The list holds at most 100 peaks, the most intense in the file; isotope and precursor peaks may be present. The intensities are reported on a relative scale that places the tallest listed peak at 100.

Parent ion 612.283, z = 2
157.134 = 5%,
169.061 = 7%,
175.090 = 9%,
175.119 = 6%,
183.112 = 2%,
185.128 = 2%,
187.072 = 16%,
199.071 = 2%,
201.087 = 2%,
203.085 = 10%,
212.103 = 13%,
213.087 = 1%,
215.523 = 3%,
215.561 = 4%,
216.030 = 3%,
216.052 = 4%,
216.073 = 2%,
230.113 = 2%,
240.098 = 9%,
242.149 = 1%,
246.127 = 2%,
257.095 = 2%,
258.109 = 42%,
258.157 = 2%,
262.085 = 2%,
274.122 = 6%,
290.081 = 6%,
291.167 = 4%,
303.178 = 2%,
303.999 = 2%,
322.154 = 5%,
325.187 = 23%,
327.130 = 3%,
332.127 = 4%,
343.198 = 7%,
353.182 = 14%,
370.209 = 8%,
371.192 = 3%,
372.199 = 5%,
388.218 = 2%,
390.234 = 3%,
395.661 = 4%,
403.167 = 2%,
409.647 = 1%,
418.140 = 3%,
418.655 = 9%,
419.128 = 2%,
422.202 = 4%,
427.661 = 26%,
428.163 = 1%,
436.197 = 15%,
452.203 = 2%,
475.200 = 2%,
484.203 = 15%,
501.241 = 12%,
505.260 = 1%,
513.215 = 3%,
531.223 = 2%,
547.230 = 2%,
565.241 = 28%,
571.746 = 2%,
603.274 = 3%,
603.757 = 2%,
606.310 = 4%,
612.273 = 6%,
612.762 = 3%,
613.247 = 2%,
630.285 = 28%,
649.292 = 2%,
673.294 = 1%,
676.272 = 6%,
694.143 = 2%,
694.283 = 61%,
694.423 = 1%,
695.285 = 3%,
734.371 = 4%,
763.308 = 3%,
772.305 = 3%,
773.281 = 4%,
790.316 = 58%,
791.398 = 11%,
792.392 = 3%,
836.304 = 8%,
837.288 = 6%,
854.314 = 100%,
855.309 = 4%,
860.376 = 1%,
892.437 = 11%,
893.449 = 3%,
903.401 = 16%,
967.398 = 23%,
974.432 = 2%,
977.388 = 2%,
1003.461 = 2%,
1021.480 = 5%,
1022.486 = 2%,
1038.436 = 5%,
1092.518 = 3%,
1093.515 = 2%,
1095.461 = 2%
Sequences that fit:
1. MAETGGATDVSGK [probable, 90%]
PTMs: none | Intensity explained: 10% | Bond coverage: 9 of 12 | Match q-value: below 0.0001 | Protein match: Poly [ADP-ribose] polymerase (PARP1, A0A3Q1MVZ1) | Position in protein: 88-100 | Stretches of unproven order: G6-A7, S11-K13
Assignments: a2 175.090; b2 203.085; y3 291.167; b3 332.127; y4 390.234; y5 505.260; p-H2O++ 603.274; y6 606.310; y8 734.371; y9 791.398; y10 892.437; y11-H2O 1003.461; y11 1021.480; y11 M+1 1022.486; y12 1092.518; y12 M+1 1093.515
Likely co-fragmented peptide: EGALC(+57.02)EENM(+15.99)R (2+), giving y1 175.119; b2 187.072; b3 258.109; y2 322.154; b4 371.192; y3 436.197; b5 531.223; y4 565.241; y5 694.283; y6 854.314; y7 967.398; y8 1038.436; y9 1095.461

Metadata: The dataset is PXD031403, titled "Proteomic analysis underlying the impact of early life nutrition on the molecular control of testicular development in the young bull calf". The analysed material came from Bos taurus. Experimental condition: material: testes parenchyma. Digestion: trypsin. Measured on Q Exactive (HCD).